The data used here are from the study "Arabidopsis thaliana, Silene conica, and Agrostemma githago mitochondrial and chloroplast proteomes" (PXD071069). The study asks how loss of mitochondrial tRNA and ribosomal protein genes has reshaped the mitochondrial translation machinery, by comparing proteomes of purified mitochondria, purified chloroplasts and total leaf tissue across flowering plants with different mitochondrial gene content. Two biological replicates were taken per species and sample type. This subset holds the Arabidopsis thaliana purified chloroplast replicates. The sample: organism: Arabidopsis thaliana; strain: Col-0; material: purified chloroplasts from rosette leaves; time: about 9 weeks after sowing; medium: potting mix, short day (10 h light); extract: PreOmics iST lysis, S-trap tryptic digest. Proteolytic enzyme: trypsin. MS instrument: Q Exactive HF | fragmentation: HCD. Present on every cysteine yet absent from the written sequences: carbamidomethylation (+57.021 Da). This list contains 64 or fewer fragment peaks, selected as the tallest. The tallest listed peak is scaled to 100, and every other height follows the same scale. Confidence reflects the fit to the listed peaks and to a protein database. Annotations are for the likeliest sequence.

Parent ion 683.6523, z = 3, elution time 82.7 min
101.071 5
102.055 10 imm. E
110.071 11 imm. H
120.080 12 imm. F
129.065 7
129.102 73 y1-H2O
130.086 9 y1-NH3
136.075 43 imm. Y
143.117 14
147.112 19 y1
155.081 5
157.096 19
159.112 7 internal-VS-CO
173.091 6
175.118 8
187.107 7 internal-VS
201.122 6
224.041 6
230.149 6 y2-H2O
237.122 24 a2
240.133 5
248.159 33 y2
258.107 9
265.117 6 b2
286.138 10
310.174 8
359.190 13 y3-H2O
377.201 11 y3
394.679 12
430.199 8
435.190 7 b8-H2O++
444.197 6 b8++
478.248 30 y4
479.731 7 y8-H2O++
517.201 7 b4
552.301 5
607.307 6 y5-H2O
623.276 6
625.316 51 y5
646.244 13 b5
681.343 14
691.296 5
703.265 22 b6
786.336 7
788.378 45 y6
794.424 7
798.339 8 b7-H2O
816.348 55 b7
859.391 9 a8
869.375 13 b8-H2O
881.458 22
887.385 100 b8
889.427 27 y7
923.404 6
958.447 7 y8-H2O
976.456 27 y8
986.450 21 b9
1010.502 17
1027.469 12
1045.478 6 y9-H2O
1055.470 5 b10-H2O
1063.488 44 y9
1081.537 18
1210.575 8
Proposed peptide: TYDHEGLAVSSTYFTETK, 0.99
Modified residues: none; Elemental formula: C91H133N21O33; Mass error: -1.2 ppm; Bond coverage: 15 of 17; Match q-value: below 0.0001; Precursor neutral mass: 2047.935 Da; Residues whose order the peaks leave open: T1-Y2, D3-H4